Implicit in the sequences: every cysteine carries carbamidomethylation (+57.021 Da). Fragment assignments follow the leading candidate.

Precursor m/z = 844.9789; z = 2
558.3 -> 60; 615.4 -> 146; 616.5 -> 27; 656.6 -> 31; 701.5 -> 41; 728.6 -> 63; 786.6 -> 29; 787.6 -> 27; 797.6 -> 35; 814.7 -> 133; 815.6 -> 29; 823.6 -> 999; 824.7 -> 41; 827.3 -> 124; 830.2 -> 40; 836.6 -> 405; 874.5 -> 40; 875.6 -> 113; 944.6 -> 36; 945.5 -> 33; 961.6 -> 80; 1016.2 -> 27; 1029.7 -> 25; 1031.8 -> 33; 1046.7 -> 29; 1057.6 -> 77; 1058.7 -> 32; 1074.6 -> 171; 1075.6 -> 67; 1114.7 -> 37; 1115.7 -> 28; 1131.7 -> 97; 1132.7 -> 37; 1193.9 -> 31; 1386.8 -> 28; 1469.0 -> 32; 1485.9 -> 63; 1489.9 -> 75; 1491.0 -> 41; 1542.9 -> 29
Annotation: y6 558.3, y7 615.4, y8 728.6, y9 875.6, y15 1489.9, b6 701.5, b7 814.7, b8 961.6, b9 1074.6, b10 1131.7, b13 1386.8, b14 1485.9, b15 1542.9, b7-NH3 797.6, b8-NH3 944.6, b9-NH3 1057.6, b10-NH3 1114.7, b14-NH3 1469.0, a7 786.6, a9 1046.7, y7 isotope 616.5, b7 isotope 815.6, b9-NH3 isotope 1058.7, b9 isotope 1075.6, b10-NH3 isotope 1115.7, b10 isotope 1132.7, y15 isotope 1491.0
Rank 1: [Carbamyl]-RPIGSFIFLGPTGVGK
Est. probability: 80%
Competing matches: other (prob. 20%)

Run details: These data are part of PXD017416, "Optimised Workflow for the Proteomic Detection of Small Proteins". The analysed material came from Bacillus subtilis subsp. subtilis str. 168. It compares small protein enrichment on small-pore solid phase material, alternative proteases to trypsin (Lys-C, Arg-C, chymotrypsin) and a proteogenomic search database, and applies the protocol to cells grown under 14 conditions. Conditions of this sample: strain: 168 trp+; material: cells; extract: Lys-C digest; method: LTQ Orbitrap Elite, CID. Enzymatic digestion was performed using trypsin. The fragmentation method was CID. The fragment scans are low resolution (about ±0.5 m/z).